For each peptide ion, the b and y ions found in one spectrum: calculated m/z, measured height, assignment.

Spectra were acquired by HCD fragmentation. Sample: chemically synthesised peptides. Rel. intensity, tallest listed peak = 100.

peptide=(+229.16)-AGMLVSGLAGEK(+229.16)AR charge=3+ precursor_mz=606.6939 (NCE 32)
175.119|50 y1
301.207|33 b1
302.211|33 y3^2+
489.269|17 b3
515.814|17 y8^2+
559.330|33 y9^2+
602.353|100 b4
665.406|17 y11^2+
701.422|33 b5
759.437|50 y13^2+
786.963|17 b12^2+
789.478|17 y5
822.481|50 b13^2+
845.475|67 b7
860.515|33 y6
1117.653|17 y9

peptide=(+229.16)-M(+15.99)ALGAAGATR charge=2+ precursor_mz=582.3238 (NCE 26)
175.119|100 y1
377.206|62 b1
404.225|17 y4
448.243|28 b2
603.321|76 y7
689.385|30 b5
716.405|43 y8
760.422|30 b6
787.442|96 y9
817.444|35 b7
888.481|41 b8
989.529|44 b9

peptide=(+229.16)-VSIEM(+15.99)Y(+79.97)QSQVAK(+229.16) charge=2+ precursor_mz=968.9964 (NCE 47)
329.239|85 b1
376.276|60 y1
416.271|100 b2
447.313|46 y2
529.355|29 b3
546.381|17 y3
658.397|35 b4
674.440|6 y4
761.472|5 y5
805.433|2 b5

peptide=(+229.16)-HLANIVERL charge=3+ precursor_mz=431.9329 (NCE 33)
184.118|7 b1^2+
240.660|16 b2^2+
258.661|1 y4^2+
276.179|14 b3^2+
288.203|7 y2
333.200|22 b4^2+
367.229|100 b1
389.742|2 b5^2+
417.246|23 y3
480.313|23 b2
516.314|46 y4
551.350|13 b3
629.398|13 y5
665.393|20 b4
743.441|18 y6
814.478|4 y7

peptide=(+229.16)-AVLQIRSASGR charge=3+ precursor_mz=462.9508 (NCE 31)
175.119|36 y1
232.140|5 y2
239.124|3 y5^2+
301.207|16 b1
317.175|4 y6^2+
319.172|18 y3
373.717|8 y7^2+
390.210|25 y4
400.276|77 b2
437.746|3 y8^2+
455.805|36 b6^2+
477.242|100 y5
494.288|14 y9^2+
499.321|10 b7^2+
513.360|93 b3
534.840|18 b8^2+
543.823|28 y10^2+
578.356|49 b9^2+
606.867|79 b10^2+
641.418|83 b4
754.502|11 b5

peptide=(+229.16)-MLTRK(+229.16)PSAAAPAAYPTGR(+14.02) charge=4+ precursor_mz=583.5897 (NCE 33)
189.135|4 y1
222.632|32 y4^2+
246.156|2 y2
304.164|11 y5^2+
347.204|9 y3
363.572|2 b5^3+
375.201|2 y7^2+
423.727|19 y8^2+
424.934|1 b7^3+
444.257|100 y4
448.613|1 b8^3+
459.246|1 y9^2+
472.292|5 b9^3+
495.971|29 b10^3+
528.322|18 b11^3+
552.001|53 b12^3+
575.680|81 b13^3+
607.320|20 y5
630.034|20 b14^3+
672.415|2 b8^2+
678.357|17 y6
707.934|11 b9^2+
743.452|29 b10^2+
749.394|9 y7
827.497|14 b12^2+
846.447|8 y8
863.016|32 b13^2+
944.548|5 b14^2+

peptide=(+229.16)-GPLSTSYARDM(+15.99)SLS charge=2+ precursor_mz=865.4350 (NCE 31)
219.134|4 y2
287.192|63 b1
384.244|3 b2
497.328|30 b3
581.825|33 b9^2+
584.361|23 b4
639.338|100 b10^2+
685.408|15 b5
712.856|11 b11^2+
722.343|5 y13^2+
756.372|23 b12^2+
772.440|24 b6
795.367|8 y7
812.914|77 b13^2+
935.504|19 b7
958.430|3 y8
1006.541|15 b8
1045.462|7 y9
1146.510|8 y10
1233.542|9 y11
1443.678|4 y13
1511.736|7 b12

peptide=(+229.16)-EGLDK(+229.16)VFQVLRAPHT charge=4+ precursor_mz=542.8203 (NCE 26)
501.305|33 b5^2+
550.839|67 b6^2+
605.701|67 b12^3+
638.052|67 b13^3+
683.739|100 b14^3+

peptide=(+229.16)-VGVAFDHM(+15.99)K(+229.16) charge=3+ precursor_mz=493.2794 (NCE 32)
329.239|8 b1
330.689|31 y3^2+
376.276|42 y1
386.260|6 b2
388.202|7 y4^2+
461.736|3 y5^2+
478.264|39 b7^2+
485.328|23 b3
497.255|1 y6^2+
523.311|26 y2
551.781|5 b8^2+
556.366|45 b4
575.300|4 y8^2+
660.370|7 y3
703.434|16 b5
775.397|3 y4
818.461|100 b6
955.520|2 b7